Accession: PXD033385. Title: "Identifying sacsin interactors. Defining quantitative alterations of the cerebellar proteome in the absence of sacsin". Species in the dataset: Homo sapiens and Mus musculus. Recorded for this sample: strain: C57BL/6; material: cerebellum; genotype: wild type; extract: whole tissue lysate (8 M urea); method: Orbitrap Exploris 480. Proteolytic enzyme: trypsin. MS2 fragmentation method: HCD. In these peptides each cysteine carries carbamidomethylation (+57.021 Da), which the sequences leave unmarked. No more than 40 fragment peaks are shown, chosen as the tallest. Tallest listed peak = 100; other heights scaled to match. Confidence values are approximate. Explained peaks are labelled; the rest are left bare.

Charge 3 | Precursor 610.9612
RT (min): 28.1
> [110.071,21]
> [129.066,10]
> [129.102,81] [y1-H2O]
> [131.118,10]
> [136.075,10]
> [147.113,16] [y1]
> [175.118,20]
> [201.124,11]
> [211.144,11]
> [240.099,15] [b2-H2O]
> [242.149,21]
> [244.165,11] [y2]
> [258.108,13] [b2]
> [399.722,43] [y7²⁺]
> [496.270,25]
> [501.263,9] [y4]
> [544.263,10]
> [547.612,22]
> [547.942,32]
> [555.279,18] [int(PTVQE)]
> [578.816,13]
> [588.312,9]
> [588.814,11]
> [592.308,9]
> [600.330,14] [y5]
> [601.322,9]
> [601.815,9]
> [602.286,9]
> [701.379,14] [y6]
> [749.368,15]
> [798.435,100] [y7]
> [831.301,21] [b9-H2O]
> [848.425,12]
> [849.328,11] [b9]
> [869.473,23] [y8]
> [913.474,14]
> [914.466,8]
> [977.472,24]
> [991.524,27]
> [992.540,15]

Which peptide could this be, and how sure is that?
EQESSSGGSLAPTVQEPK
Confidence: firm, 99%
Also possible: -

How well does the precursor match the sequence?
The expected m/z is 610.9620, making the error -1.4 ppm.

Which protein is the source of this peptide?
Protein disulfide-isomerase TMX3 (Tmx3, Q8BXZ1, Mus musculus), residues 431 to 448.

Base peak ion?
The identity of the m/z 798.435 peak is y7: the last 7 residues (PTVQEPK), charge 1+.

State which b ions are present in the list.
b2 and b9.